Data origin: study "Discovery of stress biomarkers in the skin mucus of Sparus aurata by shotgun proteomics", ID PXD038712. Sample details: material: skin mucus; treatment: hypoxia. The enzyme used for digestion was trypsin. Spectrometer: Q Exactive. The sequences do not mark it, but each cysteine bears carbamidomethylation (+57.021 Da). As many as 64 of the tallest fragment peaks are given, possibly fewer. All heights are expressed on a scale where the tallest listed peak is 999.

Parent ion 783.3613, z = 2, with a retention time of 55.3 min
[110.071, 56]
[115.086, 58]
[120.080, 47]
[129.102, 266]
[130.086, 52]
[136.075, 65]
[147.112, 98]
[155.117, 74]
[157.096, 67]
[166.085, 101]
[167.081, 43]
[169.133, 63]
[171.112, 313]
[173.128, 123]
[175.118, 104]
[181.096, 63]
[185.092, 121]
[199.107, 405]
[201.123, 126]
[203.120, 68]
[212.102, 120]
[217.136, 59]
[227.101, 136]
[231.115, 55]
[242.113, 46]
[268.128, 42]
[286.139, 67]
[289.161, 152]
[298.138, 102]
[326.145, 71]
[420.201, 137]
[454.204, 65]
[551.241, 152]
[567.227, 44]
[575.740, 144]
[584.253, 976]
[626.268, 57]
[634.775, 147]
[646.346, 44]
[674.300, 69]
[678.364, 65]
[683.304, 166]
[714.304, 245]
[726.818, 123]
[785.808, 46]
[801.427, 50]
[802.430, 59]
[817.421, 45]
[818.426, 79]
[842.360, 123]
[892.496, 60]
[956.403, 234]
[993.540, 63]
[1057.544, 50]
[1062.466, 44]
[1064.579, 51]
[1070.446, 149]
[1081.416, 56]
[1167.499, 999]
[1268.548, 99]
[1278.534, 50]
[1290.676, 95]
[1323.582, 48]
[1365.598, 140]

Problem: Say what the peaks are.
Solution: imm Y at 136.075 | SP-CO internal at 157.096 | SP-H2O internal at 167.081 | PT-CO internal at 171.112 | a2 at 173.128 | y1 at 175.118 | PT-H2O internal at 181.096 | SP internal at 185.092 | PT internal at 199.107 | b2 at 201.123 | PN internal at 212.102 | SPT-H2O internal at 268.128 | SPT internal at 286.139 | y3 at 289.161 | PNN internal at 326.145 | y4 at 420.201 | PNNQ internal at 454.204 | y5 at 551.241 | y10-NH3^2 at 575.740 | y10^2 at 584.253 | y11-NH3^2 at 626.268 | y11^2 at 634.775 | y12-H2O^2 at 674.300 | y12^2 at 683.304 | y6 at 714.304 | y13^2 at 726.818 | y7 at 842.360 | y8 at 956.403 | y9 at 1070.446 | y10 at 1167.499 | y11 at 1268.548 | y12 at 1365.598

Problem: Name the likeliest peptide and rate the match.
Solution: ISPTPNNQYMMGGR (firm)

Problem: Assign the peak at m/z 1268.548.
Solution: It is y11 at m/z 1268.548: the last 11 residues (TPNNQYMMGGR), charge 1+.

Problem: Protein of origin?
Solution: Ras GTPase-activating protein 1 (RASA1, A0A671YGU1), residues 403 to 416.

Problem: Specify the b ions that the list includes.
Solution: b2.

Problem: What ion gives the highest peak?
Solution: m/z 1167.499 represents y10, namely the last 10 residues (PNNQYMMGGR), charge 1+.